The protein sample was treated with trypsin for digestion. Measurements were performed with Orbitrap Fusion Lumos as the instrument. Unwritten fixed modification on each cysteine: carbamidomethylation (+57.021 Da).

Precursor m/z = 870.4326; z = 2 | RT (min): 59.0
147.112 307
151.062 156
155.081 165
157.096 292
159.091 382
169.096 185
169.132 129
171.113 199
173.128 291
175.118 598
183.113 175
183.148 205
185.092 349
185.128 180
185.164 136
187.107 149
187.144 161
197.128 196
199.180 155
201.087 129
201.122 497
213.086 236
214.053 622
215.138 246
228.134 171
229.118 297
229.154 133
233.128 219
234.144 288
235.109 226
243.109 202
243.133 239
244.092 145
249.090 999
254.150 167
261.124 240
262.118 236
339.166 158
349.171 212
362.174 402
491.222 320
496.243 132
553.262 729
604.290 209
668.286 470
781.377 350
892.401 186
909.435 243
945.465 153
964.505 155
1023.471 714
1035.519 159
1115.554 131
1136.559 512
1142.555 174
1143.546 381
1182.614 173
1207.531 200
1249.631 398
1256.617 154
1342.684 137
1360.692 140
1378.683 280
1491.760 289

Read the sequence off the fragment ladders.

The uncharged mass of the precursor at m/z 870.4326 (2+) is 1738.851 Da.

The y-ion series, read from the C-terminus, with a start of 19.018 (water plus a proton):
y1 147.112: +128.094 = K
y2 234.144: +87.032 = S
y3 349.171: +115.027 = D
y4 496.243: +147.072 = F
y5 553.262: +57.019 = G
y6 668.286: +115.024 = D
y7 781.377: +113.091 = L/I
y8 909.435: +128.058 = Q
y9 1023.471: +114.036 = N
y10 1136.559: +113.088 = L/I
y11 1249.631: +113.072 = L/I
y12 1378.683: +129.052 = E
y13 1491.760: +113.077 = L/I
Last y ion to MH+: 248.10 = possibly F + T, or M(+15.99) + T

b fragments, read from the N-terminus, starting with one proton (1.007):
b2 249.090: +248.083 = possibly M(+15.99) + T
b3 362.174: +113.084 = L/I
b4 491.222: +129.048 = E

From these steps alone: <gap 248.083>LELLNQLDGFDSK. Each L may be isoleucine.

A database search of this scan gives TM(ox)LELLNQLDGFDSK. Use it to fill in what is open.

248.083: TM(ox), 248.083 by calculation
Calculated mass 1738.845 Da; observed 1738.851 Da.

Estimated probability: 99%
Fragment assignments:
147.112: y1
185.092: b2-CH4SO
201.122: internal LD-CO
215.138: internal LE-CO
228.134: internal LN
229.118: internal LD
234.144: y2
243.109: internal NQ
243.133: internal LE
249.090: b2
261.124: internal M(ox)L
349.171: y3
362.174: b3
491.222: b4
496.243: y4
553.262: y5
668.286: y6
781.377: y7
892.401: y8-NH3
909.435: y8
1023.471: y9
1136.559: y10
1249.631: y11
1378.683: y12
1491.760: y13